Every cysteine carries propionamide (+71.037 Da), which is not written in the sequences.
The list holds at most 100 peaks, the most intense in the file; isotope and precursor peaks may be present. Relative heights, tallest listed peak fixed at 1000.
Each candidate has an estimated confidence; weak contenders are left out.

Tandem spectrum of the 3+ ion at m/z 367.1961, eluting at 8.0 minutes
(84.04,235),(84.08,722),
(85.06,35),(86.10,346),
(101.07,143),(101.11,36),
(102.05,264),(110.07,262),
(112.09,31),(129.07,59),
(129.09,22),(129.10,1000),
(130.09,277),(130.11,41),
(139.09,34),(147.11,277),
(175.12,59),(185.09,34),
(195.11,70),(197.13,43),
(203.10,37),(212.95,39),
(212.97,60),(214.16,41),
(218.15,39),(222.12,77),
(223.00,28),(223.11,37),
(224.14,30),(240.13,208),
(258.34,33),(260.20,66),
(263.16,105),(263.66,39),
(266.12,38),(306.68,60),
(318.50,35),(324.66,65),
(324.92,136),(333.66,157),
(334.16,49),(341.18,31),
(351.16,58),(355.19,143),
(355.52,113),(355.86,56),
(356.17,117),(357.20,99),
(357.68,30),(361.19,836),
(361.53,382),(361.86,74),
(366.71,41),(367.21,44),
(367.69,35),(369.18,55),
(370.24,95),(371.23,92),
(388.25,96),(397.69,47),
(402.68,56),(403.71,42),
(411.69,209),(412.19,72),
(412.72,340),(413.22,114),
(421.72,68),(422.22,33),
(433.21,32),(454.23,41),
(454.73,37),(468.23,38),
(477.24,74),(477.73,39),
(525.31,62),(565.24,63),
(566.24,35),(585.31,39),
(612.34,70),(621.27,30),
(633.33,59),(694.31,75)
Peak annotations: {"84.04": "immonium E-H2O", "84.08": "immonium K-NH3", "86.10": "immonium L/I", "101.07": "immonium Q", "101.11": "immonium K", "102.05": "a1", "110.07": "immonium H", "129.10": "y1-H2O", "130.09": "y1-NH3", "130.11": "y1-H2O iso1", "147.11": "y1", "185.09": "b3-H2O++", "240.13": "b2-H2O", "260.20": "y2", "263.16": "y4++", "263.66": "y4++ iso1", "266.12": "int. HQ", "306.68": "y5++", "357.20": "y6++", "361.19": "p-H2O+++", "361.53": "p-H2O+++ iso1", "361.86": "p-H2O+++ iso2", "369.18": "b3-H2O", "370.24": "y3-H2O", "371.23": "y3-NH3", "388.25": "y3", "411.69": "b7-H2O++", "412.19": "b7-H2O++ iso1", "412.72": "y7-H2O++", "413.22": "y7-H2O++ iso1", "421.72": "y7++", "422.22": "y7++ iso1", "468.23": "b8-H2O++", "477.24": "b8++", "525.31": "y4", "612.34": "y5", "694.31": "b6-H2O"}
Rank 1: EKETSHQLK
Probability correct: 99%
Error: -0.4 ppm; Intensity explained: 75%; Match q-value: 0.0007; Protein: Early endosome antigen 1 (EEA1, A0AAA9T7M1); Location: 977-985; Organism: Bos taurus; Precursor neutral mass: 1098.566 Da; Residues the ladder does not order: E1-K2

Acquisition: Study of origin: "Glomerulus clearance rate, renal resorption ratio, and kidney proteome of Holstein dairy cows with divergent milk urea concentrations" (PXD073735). The sample is from Bos taurus. The proteins were cleaved with trypsin. Note that the instrument was Q Exactive HF.